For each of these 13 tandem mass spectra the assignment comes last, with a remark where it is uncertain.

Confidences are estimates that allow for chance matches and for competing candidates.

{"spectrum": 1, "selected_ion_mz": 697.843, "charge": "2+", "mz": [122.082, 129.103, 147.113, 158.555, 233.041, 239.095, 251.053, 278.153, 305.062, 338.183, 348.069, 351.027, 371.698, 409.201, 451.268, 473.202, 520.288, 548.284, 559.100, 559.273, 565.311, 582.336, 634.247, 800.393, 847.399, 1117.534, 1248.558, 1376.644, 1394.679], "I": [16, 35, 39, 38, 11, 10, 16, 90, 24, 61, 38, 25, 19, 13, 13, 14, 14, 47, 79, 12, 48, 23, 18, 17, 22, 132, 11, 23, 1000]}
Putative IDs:
1. YREVPPPYDMK (90%)
Molecular formula: C64H95N15O18S | Theoretical neutral mass: 1393.6700 Da | Intensity explained: 74% | Backbone bonds with an ion: 4 of 10 | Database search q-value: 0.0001 | From protein: E3 ubiquitin-protein ligase RBBP6 (RBBP6, Q7Z6E9) | Position in protein: 799-809 | Order not fixed by the main ion series: Y1-V4, P7-D9
What each peak is:
129.103 → y1-H2O
147.113 → y1
278.153 → y2
371.698 → b6^2
520.288 → a4
548.284 → b4
559.273 → b9^2
847.399 → y7
1117.534 → b9
1394.679 → parent

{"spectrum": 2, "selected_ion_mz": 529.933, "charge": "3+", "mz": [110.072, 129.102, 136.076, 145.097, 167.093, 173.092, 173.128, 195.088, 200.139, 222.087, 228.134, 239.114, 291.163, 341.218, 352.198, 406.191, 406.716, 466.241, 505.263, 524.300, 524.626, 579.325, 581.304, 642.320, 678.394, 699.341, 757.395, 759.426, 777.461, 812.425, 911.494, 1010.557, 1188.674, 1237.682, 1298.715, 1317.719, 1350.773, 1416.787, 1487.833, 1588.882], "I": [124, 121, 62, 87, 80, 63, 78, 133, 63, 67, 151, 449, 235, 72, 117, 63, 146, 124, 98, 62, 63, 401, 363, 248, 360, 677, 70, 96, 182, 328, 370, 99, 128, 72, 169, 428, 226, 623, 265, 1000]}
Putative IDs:
1. TGLSEPNLEIGTNDK (60%)
2. none of these (40%)
What each peak is:
129.102 → y1-H2O
699.341 → b7
812.425 → b8

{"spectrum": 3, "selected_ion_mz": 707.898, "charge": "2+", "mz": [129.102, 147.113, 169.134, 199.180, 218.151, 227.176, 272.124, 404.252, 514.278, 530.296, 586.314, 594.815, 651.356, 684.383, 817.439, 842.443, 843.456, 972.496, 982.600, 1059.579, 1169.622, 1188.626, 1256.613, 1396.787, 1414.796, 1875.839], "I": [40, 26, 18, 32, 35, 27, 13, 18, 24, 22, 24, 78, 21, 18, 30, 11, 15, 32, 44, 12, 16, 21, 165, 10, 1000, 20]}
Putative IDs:
1. LLEGGKGGIADSVAK (99%)
Molecular formula: C61H107N17O21 | Theoretical neutral mass: 1413.7827 Da | Intensity explained: 77% | Backbone bonds with an ion: 7 of 14 | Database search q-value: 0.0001 | From protein: Rab3 GTPase-activating protein non-catalytic subunit (RAB3GAP2, Q9H2M9) | Position in protein: 930-944 | Order not fixed by the main ion series: G4-K6, G7-D11, S12-V13
What each peak is:
129.102 → y1-H2O
147.113 → y1
199.180 → a2
218.151 → y2
227.176 → b2
404.252 → y4
530.296 → y12^2
594.815 → y13^2
651.356 → y14^2
817.439 → y9
1059.579 → y12
1188.626 → y13
1414.796 → parent

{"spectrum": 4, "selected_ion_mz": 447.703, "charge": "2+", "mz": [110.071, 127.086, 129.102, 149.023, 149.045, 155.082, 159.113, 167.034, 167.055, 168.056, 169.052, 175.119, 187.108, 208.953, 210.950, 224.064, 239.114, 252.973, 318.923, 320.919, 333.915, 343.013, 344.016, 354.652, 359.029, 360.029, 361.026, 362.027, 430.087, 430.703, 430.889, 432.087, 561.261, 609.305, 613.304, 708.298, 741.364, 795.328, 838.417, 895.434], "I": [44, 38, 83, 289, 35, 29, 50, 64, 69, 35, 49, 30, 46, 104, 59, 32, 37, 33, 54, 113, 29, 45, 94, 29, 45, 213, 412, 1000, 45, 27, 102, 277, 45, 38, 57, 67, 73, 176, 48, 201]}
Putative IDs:
1. VSM(+15.99)EEQR (90%)
Molecular formula: C34H59N11O15S | Theoretical neutral mass: 893.3913 Da | Intensity explained: 10% | Backbone bonds with an ion: 4 of 6 | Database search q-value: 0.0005 | From protein: 26S proteasome non-ATPase regulatory subunit 4 (PSMD4, P55036) | Position in protein: 222-228 | Order not fixed by the main ion series: E4-Q6
What each peak is:
159.113 → a2
175.119 → y1
187.108 → b2
354.652 → y5^2
561.261 → y4
708.298 → y5
795.328 → y6

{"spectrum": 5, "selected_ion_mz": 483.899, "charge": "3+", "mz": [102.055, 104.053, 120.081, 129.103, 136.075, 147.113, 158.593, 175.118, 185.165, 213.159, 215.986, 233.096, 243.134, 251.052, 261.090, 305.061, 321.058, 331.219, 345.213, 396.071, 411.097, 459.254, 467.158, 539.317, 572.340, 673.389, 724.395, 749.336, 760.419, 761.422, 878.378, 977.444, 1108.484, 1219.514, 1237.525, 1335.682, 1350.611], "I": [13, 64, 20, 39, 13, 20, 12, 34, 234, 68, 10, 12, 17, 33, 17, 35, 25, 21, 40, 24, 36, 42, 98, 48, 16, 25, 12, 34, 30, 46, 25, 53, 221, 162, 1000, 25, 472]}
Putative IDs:
1. VLEMVEEC(+57.02)ERR (99%)
Molecular formula: C58H100N18O21S2 | Theoretical neutral mass: 1448.6752 Da | Intensity explained: 79% | Backbone bonds with an ion: 8 of 10 | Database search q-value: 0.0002 | From protein: Tuftelin-interacting protein 11 (TFIP11, Q9UBB9) | Position in protein: 376-386 | Order not fixed by the main ion series: E7-E9
What each peak is:
102.055 → immonium E
104.053 → immonium M
175.118 → y1
185.165 → a2
213.159 → b2
233.096 → int. EM-CO
243.134 → int. LE
261.090 → int. EM
331.219 → y2
749.336 → y5
878.378 → y6
977.444 → y7
1108.484 → y8
1219.514 → y9-H2O
1237.525 → y9
1350.611 → y10

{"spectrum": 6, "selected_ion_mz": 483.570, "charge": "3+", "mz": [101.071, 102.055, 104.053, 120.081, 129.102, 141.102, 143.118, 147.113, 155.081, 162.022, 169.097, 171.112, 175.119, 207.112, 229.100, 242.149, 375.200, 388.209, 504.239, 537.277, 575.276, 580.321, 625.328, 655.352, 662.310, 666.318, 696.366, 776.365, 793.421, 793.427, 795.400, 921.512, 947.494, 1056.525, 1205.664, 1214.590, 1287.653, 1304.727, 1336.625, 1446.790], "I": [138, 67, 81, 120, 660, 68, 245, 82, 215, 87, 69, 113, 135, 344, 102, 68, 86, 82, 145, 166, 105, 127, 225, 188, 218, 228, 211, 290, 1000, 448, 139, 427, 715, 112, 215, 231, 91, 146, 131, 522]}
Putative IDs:
1. QRQLEMSAEAER with an M+1 precursor (90%)
Molecular formula: C57H98N20O22S | Theoretical neutral mass: 1446.6885 Da | Intensity explained: 17% | Backbone bonds with an ion: 7 of 11 | Order not fixed by the main ion series: Q1-Q3, L4-E5, A10-E11
What each peak is:
101.071 → a1
102.055 → immonium E
104.053 → immonium M
175.119 → y1
207.112 → b3^2
375.200 → y3
504.239 → y4
575.276 → y5
655.352 → b5
662.310 → y6

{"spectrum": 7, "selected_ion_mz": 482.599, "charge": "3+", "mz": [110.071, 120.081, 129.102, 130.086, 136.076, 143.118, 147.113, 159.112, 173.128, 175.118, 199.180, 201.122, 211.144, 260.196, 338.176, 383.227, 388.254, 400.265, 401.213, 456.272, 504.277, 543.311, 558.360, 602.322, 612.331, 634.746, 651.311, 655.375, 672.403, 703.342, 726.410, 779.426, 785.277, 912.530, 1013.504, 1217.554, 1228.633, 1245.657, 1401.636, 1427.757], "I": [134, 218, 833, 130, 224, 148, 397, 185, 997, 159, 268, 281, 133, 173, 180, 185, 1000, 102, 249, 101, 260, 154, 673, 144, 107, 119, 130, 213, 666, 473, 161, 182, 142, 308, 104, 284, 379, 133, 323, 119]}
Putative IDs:
1. SLKVDC(+57.02)ANGIGALK (99%)
Molecular formula: C61H108N18O20S | Theoretical neutral mass: 1444.7708 Da | Intensity explained: 60% | Backbone bonds with an ion: 8 of 13 | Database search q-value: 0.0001 | From protein: Phosphoacetylglucosamine mutase (PGM3, O95394) | Position in protein: 207-220 | Order not fixed by the main ion series: S1-L2, K3-D5, G9-I10, G11-A12
What each peak is:
129.102 → y1-H2O
130.086 → y1-NH3
147.113 → y1
173.128 → a2
201.122 → b2
260.196 → y2
388.254 → y4
543.311 → b5
558.360 → y6
655.375 → y7-NH3
672.403 → y7
703.342 → b6
726.410 → y8-NH3
1228.633 → y12-NH3
1245.657 → y12

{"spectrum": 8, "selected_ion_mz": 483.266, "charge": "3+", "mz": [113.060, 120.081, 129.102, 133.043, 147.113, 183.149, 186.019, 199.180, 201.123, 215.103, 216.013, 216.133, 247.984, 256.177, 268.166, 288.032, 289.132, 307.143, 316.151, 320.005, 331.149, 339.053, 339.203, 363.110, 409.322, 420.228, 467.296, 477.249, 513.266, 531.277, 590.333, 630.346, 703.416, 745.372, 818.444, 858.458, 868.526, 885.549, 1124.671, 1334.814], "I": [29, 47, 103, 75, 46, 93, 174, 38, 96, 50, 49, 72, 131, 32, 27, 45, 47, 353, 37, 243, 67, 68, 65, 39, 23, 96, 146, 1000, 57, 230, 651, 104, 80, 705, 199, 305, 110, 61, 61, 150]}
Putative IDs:
1. SKDSLVDIIGIC(+57.02)K (99%)
Molecular formula: C62H110N16O21S | Theoretical neutral mass: 1446.7752 Da | Intensity explained: 72% | Backbone bonds with an ion: 9 of 12 | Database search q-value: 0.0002 | From protein: Replication protein A 70 kDa DNA-binding subunit (RPA1, P27694) | Position in protein: 312-324 | Order not fixed by the main ion series: S1-K2, D3-L5
What each peak is:
129.102 → y1-H2O
133.043 → immonium C(cam)
147.113 → y1
201.123 → int. SL
215.103 → int. VD
216.133 → b2
289.132 → y2-H2O
307.143 → y2
316.151 → int. DSL
420.228 → y3
477.249 → y4
513.266 → b5-H2O
531.277 → b5
590.333 → y5
630.346 → b6
703.416 → y6
745.372 → b7
818.444 → y7
858.458 → b8

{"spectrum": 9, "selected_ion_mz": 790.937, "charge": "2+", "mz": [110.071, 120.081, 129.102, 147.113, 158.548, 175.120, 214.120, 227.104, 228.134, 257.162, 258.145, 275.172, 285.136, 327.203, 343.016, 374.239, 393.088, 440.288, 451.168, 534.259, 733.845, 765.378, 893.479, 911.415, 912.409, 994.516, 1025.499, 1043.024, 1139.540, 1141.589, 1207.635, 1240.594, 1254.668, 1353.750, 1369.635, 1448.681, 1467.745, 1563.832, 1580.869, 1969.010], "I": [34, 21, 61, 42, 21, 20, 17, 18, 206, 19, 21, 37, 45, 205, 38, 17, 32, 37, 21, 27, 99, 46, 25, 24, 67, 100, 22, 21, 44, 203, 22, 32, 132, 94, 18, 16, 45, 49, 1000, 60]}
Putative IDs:
1. LNVIFTKFDEVQK (99%)
Molecular formula: C74H117N17O21 | Theoretical neutral mass: 1579.8610 Da | Intensity explained: 75% | Backbone bonds with an ion: 9 of 12 | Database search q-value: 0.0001 | From protein: CLIP-associating protein 1 (CLASP1, Q7Z460) | Position in protein: 216-228 | Order not fixed by the main ion series: L1-N2, F8-E10
What each peak is:
120.081 → immonium F
129.102 → y1-H2O
147.113 → y1
228.134 → b2
257.162 → y2-H2O
258.145 → y2-NH3
275.172 → y2
327.203 → b3
374.239 → y3
440.288 → b4
765.378 → y6
893.479 → y7
994.516 → y8
1141.589 → y9
1207.635 → b10
1254.668 → y10
1353.750 → y11
1580.869 → parent

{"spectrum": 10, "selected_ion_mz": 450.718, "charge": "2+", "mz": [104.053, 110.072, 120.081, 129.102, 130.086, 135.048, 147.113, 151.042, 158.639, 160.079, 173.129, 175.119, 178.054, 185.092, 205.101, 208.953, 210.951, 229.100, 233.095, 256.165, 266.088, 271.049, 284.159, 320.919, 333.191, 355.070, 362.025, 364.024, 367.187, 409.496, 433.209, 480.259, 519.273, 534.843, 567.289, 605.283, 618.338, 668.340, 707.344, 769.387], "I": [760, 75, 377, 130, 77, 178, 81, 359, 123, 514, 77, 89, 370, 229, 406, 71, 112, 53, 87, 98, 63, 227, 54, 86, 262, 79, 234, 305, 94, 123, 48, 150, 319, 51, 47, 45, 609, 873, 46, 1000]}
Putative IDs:
1. MTTSFWK (99%)
Molecular formula: C42H61N9O11S | Theoretical neutral mass: 899.4211 Da | Intensity explained: 47% | Backbone bonds with an ion: 6 of 6 | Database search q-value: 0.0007 | From protein: Large ribosomal subunit protein bL35m (MRPL35, Q9NZE8) | Position in protein: 161-167 | Order not fixed by the main ion series: none
What each peak is:
104.053 → immonium M
120.081 → immonium F
129.102 → y1-H2O
130.086 → y1-NH3
147.113 → y1
205.101 → a2
233.095 → b2
333.191 → y2
480.259 → y3
567.289 → y4
668.340 → y5
769.387 → y6

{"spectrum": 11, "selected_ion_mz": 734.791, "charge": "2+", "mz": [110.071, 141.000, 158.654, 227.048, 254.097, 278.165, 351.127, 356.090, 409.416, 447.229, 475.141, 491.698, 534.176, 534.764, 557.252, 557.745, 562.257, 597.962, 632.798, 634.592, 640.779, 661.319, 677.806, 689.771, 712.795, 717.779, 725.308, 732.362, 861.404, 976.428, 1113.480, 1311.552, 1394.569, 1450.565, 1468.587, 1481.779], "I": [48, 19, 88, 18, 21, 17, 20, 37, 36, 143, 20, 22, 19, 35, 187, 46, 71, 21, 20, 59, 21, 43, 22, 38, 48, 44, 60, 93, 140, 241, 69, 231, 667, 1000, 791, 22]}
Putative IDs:
1. (+42.01)-MGDEM(+15.99)DAM(+15.99)IPER (55%)
2. none of these (45%)
What each peak is:
475.141 → b4
732.362 → y6
976.428 → y8-H2O

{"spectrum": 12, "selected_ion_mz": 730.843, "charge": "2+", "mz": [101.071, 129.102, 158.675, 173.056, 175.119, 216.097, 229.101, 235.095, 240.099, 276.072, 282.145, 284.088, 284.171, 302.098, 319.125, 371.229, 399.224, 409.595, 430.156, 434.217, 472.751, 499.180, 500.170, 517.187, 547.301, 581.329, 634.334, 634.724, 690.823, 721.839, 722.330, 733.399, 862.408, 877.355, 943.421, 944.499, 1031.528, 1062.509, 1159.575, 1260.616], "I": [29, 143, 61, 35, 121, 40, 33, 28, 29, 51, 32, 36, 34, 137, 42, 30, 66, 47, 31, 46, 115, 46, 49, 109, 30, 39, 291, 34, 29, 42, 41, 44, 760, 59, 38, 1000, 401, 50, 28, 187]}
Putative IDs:
1. DGEQSPNVSLMQR (99%)
Molecular formula: C58H97N19O23S | Theoretical neutral mass: 1459.6725 Da | Intensity explained: 59% | Backbone bonds with an ion: 9 of 12 | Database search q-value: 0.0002 | From protein: DDB1- and CUL4-associated factor 6 (DCAF6, Q58WW2) | Position in protein: 332-344 | Order not fixed by the main ion series: D1-G2, P6-N7, M11-Q12
What each peak is:
101.071 → immonium Q
173.056 → b2
175.119 → y1
216.097 → int. QS
284.088 → b3-H2O
302.098 → b3
430.156 → b4
434.217 → y3
472.751 → y8^2
499.180 → b5-H2O
517.187 → b5
547.301 → y4
634.334 → y5
721.839 → parent-H2O^2
722.330 → parent-NH3^2
733.399 → y6
944.499 → y8
1031.528 → y9
1159.575 → y10

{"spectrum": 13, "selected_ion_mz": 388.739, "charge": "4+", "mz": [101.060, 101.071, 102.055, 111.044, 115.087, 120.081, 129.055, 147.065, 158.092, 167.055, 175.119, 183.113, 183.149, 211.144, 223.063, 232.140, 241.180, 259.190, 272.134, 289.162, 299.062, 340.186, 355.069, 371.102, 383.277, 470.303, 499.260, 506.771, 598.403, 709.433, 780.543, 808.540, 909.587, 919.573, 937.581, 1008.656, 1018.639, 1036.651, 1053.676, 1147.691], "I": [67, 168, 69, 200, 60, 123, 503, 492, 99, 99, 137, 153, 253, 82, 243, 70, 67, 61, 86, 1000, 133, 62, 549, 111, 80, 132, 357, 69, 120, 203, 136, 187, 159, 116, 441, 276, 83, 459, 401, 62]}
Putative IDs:
1. RILSKPIEVQVGGR (99%)
Molecular formula: C68H122N22O19 | Theoretical neutral mass: 1550.9257 Da | Intensity explained: 55% | Backbone bonds with an ion: 8 of 13 | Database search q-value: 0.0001 | From protein: Probable ATP-dependent RNA helicase DDX46 (DDX46, Q7L014) | Position in protein: 573-586 | Order not fixed by the main ion series: R1-L3, S4-K5, P6-I7, Q10-V11
What each peak is:
101.071 → immonium Q
102.055 → immonium E
158.092 → y1-NH3
175.119 → y1
183.149 → int. PI-CO
211.144 → int. PI
232.140 → y2
272.134 → y3-NH3
289.162 → y3
340.186 → int. PIE
383.277 → b3
499.260 → y5-NH3
598.403 → b5
780.543 → a7
808.540 → b7
909.587 → a8
919.573 → b8-H2O
937.581 → b8
1008.656 → a9
1018.639 → b9-H2O
1036.651 → b9
1147.691 → b10-NH3

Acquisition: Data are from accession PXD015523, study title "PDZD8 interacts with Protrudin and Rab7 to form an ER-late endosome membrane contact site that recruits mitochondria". Sample: Homo sapiens. The protease here was trypsin. Instrument = Q Exactive Plus. The software merged each recognised isotope cluster into one peak at charge 1.